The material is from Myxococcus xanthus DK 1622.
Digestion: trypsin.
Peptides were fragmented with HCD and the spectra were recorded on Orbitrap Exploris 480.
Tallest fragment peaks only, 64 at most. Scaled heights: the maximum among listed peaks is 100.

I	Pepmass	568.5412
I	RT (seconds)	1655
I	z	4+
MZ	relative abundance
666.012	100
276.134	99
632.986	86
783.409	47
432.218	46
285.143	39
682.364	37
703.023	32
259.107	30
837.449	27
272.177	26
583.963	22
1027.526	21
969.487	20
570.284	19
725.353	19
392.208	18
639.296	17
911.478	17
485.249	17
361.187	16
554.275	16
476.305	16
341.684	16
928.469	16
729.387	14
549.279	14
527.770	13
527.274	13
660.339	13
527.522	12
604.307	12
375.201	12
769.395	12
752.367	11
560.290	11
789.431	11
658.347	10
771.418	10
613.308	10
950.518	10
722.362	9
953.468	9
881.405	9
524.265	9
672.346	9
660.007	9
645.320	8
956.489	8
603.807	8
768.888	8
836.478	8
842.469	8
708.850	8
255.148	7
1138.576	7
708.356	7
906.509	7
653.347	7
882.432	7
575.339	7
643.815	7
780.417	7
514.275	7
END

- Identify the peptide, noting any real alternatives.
  1. FQVFGRPVDGAGAWTLHAEGR [0.99]

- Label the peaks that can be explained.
  259.107 → b2-NH3
276.134 → b2
285.143 → y5 2+
341.684 → y6 2+
361.187 → y3
375.201 → b3
392.208 → y7 2+
432.218 → y4
485.249 → y8 2+
549.279 → y10 2+
583.963 → y17 3+
604.307 → y12-H2O 2+
613.308 → y12 2+
632.986 → y18 3+
666.012 → y19 3+
682.364 → y6
768.888 → y15 2+
769.395 → y15 2+ M+1
783.409 → y7
969.487 → y8

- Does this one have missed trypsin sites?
  The peptide contains none.